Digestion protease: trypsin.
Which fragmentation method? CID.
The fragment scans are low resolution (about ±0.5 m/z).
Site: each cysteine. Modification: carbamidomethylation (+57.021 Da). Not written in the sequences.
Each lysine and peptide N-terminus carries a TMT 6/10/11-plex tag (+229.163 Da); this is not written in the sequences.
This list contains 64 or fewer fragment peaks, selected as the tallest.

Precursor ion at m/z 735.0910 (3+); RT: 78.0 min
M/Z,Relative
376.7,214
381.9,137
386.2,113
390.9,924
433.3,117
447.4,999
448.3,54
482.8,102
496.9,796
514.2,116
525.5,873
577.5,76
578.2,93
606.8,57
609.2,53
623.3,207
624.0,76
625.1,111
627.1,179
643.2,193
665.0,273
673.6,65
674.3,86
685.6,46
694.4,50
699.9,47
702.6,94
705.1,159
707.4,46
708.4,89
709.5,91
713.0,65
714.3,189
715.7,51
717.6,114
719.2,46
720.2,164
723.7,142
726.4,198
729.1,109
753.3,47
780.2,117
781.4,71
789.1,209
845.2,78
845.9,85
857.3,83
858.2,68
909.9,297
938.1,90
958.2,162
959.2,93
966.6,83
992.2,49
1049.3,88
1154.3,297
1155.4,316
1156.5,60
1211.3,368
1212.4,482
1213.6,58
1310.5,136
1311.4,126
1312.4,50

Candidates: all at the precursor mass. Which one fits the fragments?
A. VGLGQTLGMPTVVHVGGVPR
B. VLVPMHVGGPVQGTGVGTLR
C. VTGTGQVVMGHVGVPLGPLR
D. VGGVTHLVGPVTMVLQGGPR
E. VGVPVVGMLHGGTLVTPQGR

D

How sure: 99%
Matched peaks:
- 386.2: b2 or y4
- 390.9: b6²⁺
- 447.4: b7²⁺
- 496.9: b8²⁺
- 514.2: y5
- 525.5: b9²⁺
- 578.2: y11²⁺
- 609.2: y6-H2O
- 623.3: b11²⁺
- 625.1: b5-H2O
- 627.1: y6
- 643.2: b5
- 674.3: b12²⁺
- 726.4: y7
- 729.1: precursor-H2O³⁺
- 780.2: b6
- 781.4: b6 13C
- 789.1: b14²⁺
- 845.9: b15²⁺
- 857.3: y8
- 909.9: b16²⁺ or y18²⁺
- 938.1: y19²⁺ or b17²⁺
- 958.2: y9
- 959.2: y9 13C
- 966.6: b18²⁺
- 992.2: b8
- 1049.3: b9
- 1154.3: y11
- 1211.3: y12
- 1310.5: y13
- 1311.4: y13 13C